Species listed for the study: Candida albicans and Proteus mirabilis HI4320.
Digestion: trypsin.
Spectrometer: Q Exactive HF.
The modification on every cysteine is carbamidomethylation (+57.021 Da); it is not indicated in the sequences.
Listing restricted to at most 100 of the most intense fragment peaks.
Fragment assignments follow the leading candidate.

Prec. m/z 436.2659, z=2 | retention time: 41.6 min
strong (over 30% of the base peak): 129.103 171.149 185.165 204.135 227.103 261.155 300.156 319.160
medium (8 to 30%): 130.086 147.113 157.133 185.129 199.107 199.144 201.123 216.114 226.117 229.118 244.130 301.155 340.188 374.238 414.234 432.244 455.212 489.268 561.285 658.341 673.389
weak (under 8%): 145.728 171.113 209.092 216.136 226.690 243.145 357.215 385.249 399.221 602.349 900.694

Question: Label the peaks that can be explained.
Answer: 129.103 [y1-H2O]; 130.086 [y1-NH3]; 147.113 [y1]; 171.149 [a2]; 199.144 [b2]; 243.145 [y2-H2O]; 244.130 [y2-NH3]; 261.155 [y2]; 300.156 [int(ALD)]; 357.215 [y3-NH3]; 374.238 [y3]; 399.221 [int(VALD)]; 489.268 [y4]; 602.349 [y5]; 673.389 [y6]

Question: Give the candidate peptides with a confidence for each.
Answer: VVALDINK
Confidence: 0.99